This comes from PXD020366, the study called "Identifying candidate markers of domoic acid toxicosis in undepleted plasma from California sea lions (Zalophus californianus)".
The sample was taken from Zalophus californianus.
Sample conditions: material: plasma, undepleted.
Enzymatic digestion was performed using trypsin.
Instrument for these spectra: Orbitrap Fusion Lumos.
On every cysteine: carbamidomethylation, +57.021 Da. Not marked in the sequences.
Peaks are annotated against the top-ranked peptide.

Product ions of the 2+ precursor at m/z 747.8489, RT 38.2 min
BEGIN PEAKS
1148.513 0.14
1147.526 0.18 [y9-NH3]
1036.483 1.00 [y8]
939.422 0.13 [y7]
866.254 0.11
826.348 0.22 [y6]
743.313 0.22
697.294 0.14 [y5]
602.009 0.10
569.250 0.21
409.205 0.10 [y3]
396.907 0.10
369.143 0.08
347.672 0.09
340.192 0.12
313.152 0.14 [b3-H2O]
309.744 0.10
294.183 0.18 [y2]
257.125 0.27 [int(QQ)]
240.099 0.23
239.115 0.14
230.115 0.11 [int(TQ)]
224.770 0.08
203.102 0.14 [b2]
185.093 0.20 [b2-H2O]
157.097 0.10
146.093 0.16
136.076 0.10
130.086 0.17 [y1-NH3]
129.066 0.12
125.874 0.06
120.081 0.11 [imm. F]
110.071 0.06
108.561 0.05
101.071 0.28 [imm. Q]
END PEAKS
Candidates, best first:
* TTQQPLEQCDFK (0.99)
Formula: C63H99N17O23S
Calculated monoisotopic mass: 1493.6820 Da
Precursor mass error: +0.8 ppm
Explained intensity: 59%
Protein: Cathelicidin antimicrobial peptide (LOC113917623, A0A6J2CD84)
Location: 88-99
Measured neutral mass: 1493.683 Da
Order taken from the database: Q8-C9, F11-K12